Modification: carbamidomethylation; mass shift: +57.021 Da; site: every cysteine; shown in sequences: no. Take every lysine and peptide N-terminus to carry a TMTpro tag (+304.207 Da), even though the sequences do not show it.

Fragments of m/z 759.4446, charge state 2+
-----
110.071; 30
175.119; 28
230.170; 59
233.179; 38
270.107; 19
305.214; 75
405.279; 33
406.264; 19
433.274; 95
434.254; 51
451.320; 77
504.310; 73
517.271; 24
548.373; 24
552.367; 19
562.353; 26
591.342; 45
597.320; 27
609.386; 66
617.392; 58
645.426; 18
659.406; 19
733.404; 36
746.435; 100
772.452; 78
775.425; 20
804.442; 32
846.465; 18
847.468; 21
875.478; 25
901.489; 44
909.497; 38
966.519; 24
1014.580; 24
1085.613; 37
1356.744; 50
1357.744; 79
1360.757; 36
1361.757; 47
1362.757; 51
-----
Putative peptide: QALEYGTK
Chance of being right: 99%
Also possible: none in contention
Formula: C56[13C]14H114N12[15N]4O20; Monoisotopic mass: 1516.8746 Da; Precursor error: +0.0 ppm; Matched intensity: 50%; Bonds covered: 7 of 7; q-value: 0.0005; Protein: Succinate--CoA ligase [ADP/GDP-forming] subunit alpha, mitochondrial (SUCLG1, P53597); Protein positions: 74-81; Cleavage: one end was not made by the enzyme
Annotation: [(305.214, "cleaved tag"), (405.279, "a1"), (433.274, "b1"), (451.320, "y1"), (504.310, "b2"), (552.367, "y2"), (609.386, "y3"), (617.392, "b3"), (746.435, "b4"), (772.452, "y4"), (901.489, "y5"), (909.497, "b5"), (966.519, "b6"), (1014.580, "y6"), (1085.613, "y7")]

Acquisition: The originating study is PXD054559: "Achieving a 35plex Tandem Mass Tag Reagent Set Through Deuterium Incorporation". Organism(s): Homo sapiens. Experimental condition: material: cells. Proteolysis: trypsin. Fragmentation | HCD.